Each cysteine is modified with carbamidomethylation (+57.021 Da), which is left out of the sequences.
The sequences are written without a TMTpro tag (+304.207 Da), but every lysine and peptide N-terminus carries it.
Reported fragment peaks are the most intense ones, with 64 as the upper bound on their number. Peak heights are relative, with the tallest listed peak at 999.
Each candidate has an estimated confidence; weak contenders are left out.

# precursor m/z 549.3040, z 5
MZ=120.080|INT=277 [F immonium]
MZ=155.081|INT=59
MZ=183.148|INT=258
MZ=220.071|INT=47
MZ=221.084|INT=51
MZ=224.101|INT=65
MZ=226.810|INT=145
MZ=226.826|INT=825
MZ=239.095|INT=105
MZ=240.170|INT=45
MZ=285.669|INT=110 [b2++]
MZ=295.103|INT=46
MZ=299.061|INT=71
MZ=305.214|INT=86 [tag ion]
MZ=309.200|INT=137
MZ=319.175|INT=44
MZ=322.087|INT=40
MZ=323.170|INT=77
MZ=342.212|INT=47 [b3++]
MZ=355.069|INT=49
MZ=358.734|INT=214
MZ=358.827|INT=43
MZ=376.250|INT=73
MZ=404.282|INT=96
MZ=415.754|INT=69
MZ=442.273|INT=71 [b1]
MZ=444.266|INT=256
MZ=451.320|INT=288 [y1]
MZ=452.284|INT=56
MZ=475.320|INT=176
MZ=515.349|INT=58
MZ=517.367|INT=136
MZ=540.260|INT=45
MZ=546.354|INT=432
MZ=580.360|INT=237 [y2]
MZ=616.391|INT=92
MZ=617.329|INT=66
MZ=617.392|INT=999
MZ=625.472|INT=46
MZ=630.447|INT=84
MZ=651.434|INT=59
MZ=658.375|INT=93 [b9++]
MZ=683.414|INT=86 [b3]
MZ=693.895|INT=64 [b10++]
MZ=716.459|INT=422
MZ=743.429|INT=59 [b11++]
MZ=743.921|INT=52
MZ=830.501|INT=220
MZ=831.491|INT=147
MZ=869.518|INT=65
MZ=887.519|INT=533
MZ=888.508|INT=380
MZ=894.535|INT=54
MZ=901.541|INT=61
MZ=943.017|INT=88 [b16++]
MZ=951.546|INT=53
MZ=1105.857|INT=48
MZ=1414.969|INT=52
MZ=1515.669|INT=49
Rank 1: HQLPDGLLHAVGAVGDFMEK, 0.90
Mods: only the fixed ones | Theoretical neutral mass: 2741.4820 Da | Explained intensity: 17% | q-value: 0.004 | From protein: Dihydroflavonol-4-reductase (dfrA, Q6MRE5)

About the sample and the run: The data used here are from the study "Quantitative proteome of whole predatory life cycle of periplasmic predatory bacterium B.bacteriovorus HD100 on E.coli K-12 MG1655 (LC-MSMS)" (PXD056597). The sample was sourced from Bdellovibrio bacteriovorus HD100. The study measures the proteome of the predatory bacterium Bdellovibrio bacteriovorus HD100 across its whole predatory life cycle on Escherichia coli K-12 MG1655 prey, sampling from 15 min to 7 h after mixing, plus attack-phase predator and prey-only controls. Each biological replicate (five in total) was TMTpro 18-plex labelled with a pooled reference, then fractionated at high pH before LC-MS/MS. Conditions of this sample: strain: HD100 and K-12 MG1655; material: cell pellet; genotype: wild type; medium: Ca/HEPES buffer. Proteolysis: trypsin. MS instrument: Orbitrap Fusion Lumos.